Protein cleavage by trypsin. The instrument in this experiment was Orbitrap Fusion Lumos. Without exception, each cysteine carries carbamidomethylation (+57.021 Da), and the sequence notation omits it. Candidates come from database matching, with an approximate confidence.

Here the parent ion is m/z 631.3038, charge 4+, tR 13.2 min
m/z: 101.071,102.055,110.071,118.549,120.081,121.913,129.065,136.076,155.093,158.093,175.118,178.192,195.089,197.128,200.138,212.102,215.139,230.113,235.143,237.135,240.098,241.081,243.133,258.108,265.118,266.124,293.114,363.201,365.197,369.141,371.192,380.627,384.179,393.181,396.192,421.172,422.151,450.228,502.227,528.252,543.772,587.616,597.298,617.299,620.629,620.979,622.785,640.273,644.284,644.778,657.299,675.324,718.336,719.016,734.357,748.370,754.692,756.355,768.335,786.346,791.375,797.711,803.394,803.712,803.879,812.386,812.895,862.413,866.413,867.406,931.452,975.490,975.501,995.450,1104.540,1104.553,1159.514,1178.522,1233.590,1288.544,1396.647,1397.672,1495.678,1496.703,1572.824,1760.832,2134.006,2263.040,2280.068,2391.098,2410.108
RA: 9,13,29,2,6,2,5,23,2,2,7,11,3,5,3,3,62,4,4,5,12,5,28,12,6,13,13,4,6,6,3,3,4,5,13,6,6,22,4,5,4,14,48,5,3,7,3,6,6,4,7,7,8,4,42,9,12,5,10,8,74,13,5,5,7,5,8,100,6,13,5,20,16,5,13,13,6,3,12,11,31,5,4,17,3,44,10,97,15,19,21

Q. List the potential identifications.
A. {"LEQEYVHQVYEEIAGHFSSTR": 0.99}

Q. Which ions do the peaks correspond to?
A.
y1+ 175.118
y3+ 363.201
y4+ 450.228
y5+ 597.298
y6+ 734.357
y7+ 791.375
y7++ 396.192
y8+ 862.413
y9+ 975.501
y10+ 1104.540
y11+ 1233.590
y11++ 617.299
y12+ 1396.647
y13++ 748.370
y14++ 812.386
y15+ 1760.832
y15+++ 587.616
y19+ 2280.068
y20+++ 803.712
b2+ 243.133
b3+ 371.192
b14++ 866.413
y1-NH3+ 158.093
y10-H2O++ 543.772
y14-H2O++ 803.394
y14-NH3++ 803.879
y18-H2O+ 2134.006
y19-NH3+ 2263.040
y20-H2O+ 2391.098
a2+ 215.139
internal AG 129.065
internal GH 195.089
internal EQ-CO 230.113
internal VH 237.135
internal EQ-H2O 240.098
internal EQ 258.108
internal EY-CO 265.118
internal HQ 266.124
internal EY 293.114
internal QEY 421.172
internal YVHQ 528.252
Imm-Q 101.071
Imm-E 102.055
Imm-H 110.071
Imm-F 120.081
Imm-Y 136.076
y14++ isotope 812.895

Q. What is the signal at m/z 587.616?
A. You are looking at y15+++ at m/z 587.616, which corresponds to the last 15 residues (HQVYEEIAGHFSSTR), charge 3+.

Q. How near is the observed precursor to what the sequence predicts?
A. Against the calculated m/z of 631.3041, the error is -0.5 ppm.